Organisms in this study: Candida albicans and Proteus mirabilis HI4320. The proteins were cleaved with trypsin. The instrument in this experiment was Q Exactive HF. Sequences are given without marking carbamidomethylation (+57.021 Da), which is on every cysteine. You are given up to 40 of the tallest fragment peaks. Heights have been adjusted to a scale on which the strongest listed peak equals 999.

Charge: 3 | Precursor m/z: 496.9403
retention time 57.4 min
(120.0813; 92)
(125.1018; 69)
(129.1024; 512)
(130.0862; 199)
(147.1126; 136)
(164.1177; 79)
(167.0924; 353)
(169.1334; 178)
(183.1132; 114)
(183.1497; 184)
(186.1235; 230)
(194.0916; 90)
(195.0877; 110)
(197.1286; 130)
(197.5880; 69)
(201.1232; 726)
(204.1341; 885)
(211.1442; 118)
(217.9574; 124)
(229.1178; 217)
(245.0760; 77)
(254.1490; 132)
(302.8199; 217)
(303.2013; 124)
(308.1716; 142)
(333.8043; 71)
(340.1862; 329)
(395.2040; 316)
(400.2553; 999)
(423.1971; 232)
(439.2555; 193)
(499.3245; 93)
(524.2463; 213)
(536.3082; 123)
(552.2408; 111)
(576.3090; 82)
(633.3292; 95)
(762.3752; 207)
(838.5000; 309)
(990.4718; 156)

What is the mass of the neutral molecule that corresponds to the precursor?
From (m/z − 1.00728) × 3 we get 1487.799 Da.

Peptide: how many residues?
Residues: 14.

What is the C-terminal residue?
Lysine (K)

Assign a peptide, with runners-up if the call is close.
VEDLGHPIEVPVGK (99%)

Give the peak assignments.
129.1024: y1-H2O, 130.0862: y1-NH3, 147.1126: y1, 167.0924: internal GH-CO, 169.1334: internal VP-CO, 183.1497: internal PI-CO, 186.1235: y2-H2O, 195.0877: internal GH, 197.1286: internal VP, 201.1232: a2, 204.1341: y2, 211.1442: internal PI, 229.1178: b2, 245.0760: internal ED, 254.1490: internal PVG, 303.2013: y3, 308.1716: internal LGH, 340.1862: internal PIE, 400.2553: y4, 423.1971: internal DLGH, 439.2555: internal PIEV, 499.3245: y5, 536.3082: internal PIEVP, 838.5000: y8

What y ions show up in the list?
y1, y2, y3, y4, y5 and y8.

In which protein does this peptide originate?
ATP synthase subunit beta (atpD, B4F0E7, Proteus mirabilis), residues 69 to 82.

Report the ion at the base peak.
m/z 400.2553 is identified as y4, representing the last 4 residues (PVGK), charge 1+.